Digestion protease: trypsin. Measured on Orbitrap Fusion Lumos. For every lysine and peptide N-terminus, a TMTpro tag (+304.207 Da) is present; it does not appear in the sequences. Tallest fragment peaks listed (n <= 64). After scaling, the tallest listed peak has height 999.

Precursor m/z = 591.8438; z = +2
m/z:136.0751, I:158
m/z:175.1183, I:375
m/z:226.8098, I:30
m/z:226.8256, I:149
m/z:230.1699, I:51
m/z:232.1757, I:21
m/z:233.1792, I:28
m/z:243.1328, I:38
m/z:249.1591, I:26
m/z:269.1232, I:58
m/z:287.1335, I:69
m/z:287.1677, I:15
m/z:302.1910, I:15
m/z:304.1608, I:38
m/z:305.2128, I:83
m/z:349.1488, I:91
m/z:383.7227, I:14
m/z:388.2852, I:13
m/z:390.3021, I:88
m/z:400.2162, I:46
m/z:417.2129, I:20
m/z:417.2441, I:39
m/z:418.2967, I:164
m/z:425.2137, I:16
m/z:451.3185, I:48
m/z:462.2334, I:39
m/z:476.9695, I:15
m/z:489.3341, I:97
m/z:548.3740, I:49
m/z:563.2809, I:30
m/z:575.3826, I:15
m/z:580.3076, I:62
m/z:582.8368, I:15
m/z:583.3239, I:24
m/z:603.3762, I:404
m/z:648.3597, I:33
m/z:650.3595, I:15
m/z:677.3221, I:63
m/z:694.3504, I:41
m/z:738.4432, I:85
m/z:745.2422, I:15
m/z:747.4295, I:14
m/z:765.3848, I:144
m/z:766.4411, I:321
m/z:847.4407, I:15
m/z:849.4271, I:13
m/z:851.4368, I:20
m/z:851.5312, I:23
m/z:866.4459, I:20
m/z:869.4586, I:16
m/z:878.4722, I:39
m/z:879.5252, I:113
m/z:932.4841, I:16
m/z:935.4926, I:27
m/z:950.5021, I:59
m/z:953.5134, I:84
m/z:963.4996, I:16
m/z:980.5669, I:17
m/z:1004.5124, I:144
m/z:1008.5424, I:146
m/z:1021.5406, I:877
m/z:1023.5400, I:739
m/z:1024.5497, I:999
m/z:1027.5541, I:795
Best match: IANYLER
ID confidence: confident, 99%
Modifications: only the fixed ones | Calculated monoisotopic mass: 1181.6729 Da | Explained intensity: 36% | Backbone bonds with an ion: 6 of 6 | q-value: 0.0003 | Measured neutral mass: 1181.673 Da | Residues the ladder does not order: none
Annotation:
m/z:136.0751, I:158, ion:imm(Y)
m/z:175.1183, I:375, ion:y1
m/z:226.8098, I:30, ion:unknown
m/z:226.8256, I:149, ion:unknown
m/z:230.1699, I:51, ion:unknown
m/z:232.1757, I:21, ion:unknown
m/z:233.1792, I:28, ion:unknown
m/z:243.1328, I:38, ion:unknown
m/z:249.1591, I:26, ion:unknown
m/z:269.1232, I:58, ion:unknown
m/z:287.1335, I:69, ion:y2-NH3
m/z:287.1677, I:15, ion:unknown
m/z:302.1910, I:15, ion:unknown
m/z:304.1608, I:38, ion:y2
m/z:305.2128, I:83, ion:tag ion
m/z:349.1488, I:91, ion:int(ANY)
m/z:383.7227, I:14, ion:unknown
m/z:388.2852, I:13, ion:unknown
m/z:390.3021, I:88, ion:a1
m/z:400.2162, I:46, ion:y3-NH3
m/z:417.2129, I:20, ion:unknown
m/z:417.2441, I:39, ion:y3
m/z:418.2967, I:164, ion:b1
m/z:425.2137, I:16, ion:unknown
m/z:451.3185, I:48, ion:unknown
m/z:462.2334, I:39, ion:int(ANYL)
m/z:476.9695, I:15, ion:unknown
m/z:489.3341, I:97, ion:b2
m/z:548.3740, I:49, ion:unknown
m/z:563.2809, I:30, ion:y4-NH3
m/z:575.3826, I:15, ion:a3
m/z:580.3076, I:62, ion:y4
m/z:582.8368, I:15, ion:precursor-H2O²⁺
m/z:583.3239, I:24, ion:precursor-NH3²⁺
m/z:603.3762, I:404, ion:b3
m/z:648.3597, I:33, ion:unknown
m/z:650.3595, I:15, ion:unknown
m/z:677.3221, I:63, ion:y5-NH3
m/z:694.3504, I:41, ion:y5
m/z:738.4432, I:85, ion:a4
m/z:745.2422, I:15, ion:unknown
m/z:747.4295, I:14, ion:unknown
m/z:765.3848, I:144, ion:y6
m/z:766.4411, I:321, ion:b4
m/z:847.4407, I:15, ion:unknown
m/z:849.4271, I:13, ion:unknown
m/z:851.4368, I:20, ion:unknown
m/z:851.5312, I:23, ion:a5
m/z:866.4459, I:20, ion:unknown
m/z:869.4586, I:16, ion:unknown
m/z:878.4722, I:39, ion:unknown
m/z:879.5252, I:113, ion:b5
m/z:932.4841, I:16, ion:unknown
m/z:935.4926, I:27, ion:unknown
m/z:950.5021, I:59, ion:unknown
m/z:953.5134, I:84, ion:unknown
m/z:963.4996, I:16, ion:unknown
m/z:980.5669, I:17, ion:unknown
m/z:1004.5124, I:144, ion:unknown
m/z:1008.5424, I:146, ion:unknown
m/z:1021.5406, I:877, ion:unknown
m/z:1023.5400, I:739, ion:unknown
m/z:1024.5497, I:999, ion:unknown
m/z:1027.5541, I:795, ion:unknown